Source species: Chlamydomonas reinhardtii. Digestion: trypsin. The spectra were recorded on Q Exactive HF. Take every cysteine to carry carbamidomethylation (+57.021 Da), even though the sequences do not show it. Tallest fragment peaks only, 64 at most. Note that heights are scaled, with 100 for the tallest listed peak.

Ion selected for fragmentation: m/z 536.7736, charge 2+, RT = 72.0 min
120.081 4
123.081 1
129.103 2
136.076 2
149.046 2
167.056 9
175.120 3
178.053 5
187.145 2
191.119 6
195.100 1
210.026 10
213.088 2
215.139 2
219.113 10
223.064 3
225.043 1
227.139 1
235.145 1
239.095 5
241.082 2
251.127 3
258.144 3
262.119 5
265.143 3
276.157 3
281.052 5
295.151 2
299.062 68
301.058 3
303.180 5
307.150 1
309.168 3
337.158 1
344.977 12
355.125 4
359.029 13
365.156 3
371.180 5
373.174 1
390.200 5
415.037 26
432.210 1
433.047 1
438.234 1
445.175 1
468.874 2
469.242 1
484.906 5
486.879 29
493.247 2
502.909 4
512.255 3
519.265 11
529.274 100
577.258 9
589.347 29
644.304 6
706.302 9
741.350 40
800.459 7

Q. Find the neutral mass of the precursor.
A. With 1.00728 as the proton mass, (m/z − 1.00728) × 2 = 1071.533 Da.

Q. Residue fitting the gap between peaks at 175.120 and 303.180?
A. Subtraction gives 128.060, which matches the residue mass of glutamine (Q) (128.059).

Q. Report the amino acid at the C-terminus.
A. Arginine [R].

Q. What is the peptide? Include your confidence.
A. FALPDPEQR 99%

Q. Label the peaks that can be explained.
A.
* 120.081 = imm(F)
* 175.120 = y1
* 191.119 = a2
* 219.113 = b2
* 265.143 = y4^2+
* 303.180 = y2
* 371.180 = y6^2+
* 512.255 = y4-NH3
* 529.274 = y4
* 644.304 = y5
* 741.350 = y6